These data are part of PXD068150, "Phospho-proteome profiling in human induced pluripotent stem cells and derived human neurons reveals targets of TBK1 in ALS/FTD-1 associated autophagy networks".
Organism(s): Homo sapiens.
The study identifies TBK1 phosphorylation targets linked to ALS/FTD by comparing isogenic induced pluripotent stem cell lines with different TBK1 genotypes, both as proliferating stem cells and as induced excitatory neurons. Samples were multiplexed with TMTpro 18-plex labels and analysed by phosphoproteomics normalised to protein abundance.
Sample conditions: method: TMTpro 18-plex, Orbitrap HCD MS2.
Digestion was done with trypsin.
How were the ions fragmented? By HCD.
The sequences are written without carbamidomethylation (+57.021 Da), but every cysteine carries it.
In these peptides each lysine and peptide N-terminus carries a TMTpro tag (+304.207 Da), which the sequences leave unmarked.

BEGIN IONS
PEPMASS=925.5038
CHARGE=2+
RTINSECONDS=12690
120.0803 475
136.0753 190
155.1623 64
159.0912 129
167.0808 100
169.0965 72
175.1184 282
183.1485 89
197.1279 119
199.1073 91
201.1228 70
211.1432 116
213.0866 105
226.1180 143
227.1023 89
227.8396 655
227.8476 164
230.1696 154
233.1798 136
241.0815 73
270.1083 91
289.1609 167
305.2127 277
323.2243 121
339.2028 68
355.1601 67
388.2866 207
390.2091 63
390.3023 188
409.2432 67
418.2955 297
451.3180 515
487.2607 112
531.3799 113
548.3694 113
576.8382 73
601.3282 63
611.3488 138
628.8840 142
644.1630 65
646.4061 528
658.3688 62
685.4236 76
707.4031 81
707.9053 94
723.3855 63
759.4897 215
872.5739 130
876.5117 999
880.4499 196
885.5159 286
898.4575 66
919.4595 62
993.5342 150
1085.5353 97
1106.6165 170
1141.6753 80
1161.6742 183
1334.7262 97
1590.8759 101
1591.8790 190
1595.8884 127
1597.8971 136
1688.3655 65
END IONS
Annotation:
whole tag 305.2127
a1 390.3023
b1 418.2955
y1 451.3180
b2 531.3799
y2 611.3488
b3 646.4061
b4 759.4897
b5 872.5739
parent-H3PO4(2+) 876.5117
y5-H3PO4 880.4499
y6-H3PO4 993.5342
y7-H3PO4 1106.6165
b8-H3PO4 1141.6753
y9-H3PO4 1334.7262
Peptide call: ILDILGET[Phospho]CK 99%
Modified residues: phosphorylation on T8
Monoisotopic mass: 1848.9917 Da
Precursor mass error: +0.7 ppm
Intensity explained: 39%
Measured neutral mass: 1848.993 Da